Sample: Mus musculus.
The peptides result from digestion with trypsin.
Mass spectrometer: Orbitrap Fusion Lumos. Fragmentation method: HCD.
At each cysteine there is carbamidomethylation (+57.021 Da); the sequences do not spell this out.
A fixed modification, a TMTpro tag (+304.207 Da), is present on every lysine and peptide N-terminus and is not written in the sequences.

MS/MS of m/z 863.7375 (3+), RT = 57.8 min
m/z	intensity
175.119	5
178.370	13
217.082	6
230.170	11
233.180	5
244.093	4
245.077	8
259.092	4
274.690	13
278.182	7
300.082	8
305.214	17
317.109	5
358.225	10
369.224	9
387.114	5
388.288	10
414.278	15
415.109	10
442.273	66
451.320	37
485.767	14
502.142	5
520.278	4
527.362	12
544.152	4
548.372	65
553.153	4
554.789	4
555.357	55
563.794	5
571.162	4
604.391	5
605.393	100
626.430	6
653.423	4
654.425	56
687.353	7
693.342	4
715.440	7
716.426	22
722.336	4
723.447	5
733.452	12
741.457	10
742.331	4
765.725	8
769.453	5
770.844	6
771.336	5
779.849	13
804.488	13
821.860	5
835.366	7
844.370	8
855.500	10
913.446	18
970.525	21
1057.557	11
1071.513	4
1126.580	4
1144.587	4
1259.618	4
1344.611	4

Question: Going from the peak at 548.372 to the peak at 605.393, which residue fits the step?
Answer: Difference 57.021, in line with glycine (G) (residue mass 57.021).

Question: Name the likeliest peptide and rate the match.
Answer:
1. HIVSNDSSDS[+79.9663]DDEAQGPK	fairly high, 85%
2. HIVSNDSS[+79.9663]DSDDEAQGPK	very low, 10%
3. HIVSNDS[+79.9663]SDSDDEAQGPK	very low, 5%

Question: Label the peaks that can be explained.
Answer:
217.082 int. DE-CO
245.077 int. DE
274.690 y2++
278.182 b2++
305.214 intact tag
317.109 int. SND
414.278 a1
442.273 b1
451.320 y1
485.767 b6++
520.278 b7-H2O++
527.362 a2
548.372 y2
555.357 b2
563.794 b8-H2O++
605.393 y3
626.430 a3
654.425 b3
715.440 y4-H2O
716.426 y4-NH3
722.336 b11-H3PO4++
723.447 b4-H2O
733.452 y4
741.457 b4
779.849 b12-H3PO4++
804.488 y5
844.370 b13-H3PO4++
855.500 b5
970.525 b6
1057.557 b7
1126.580 b8-H2O
1144.587 b8
1259.618 b9

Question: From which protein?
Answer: Cytosolic phospholipase A2 (Pla2g4a, P47713), residues 428 to 445.

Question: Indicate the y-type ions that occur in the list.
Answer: y1, y2, y3, y4 and y5.

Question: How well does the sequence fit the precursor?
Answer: Against the calculated m/z of 863.7369, the error is +0.7 ppm.

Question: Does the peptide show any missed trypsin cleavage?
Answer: No, none.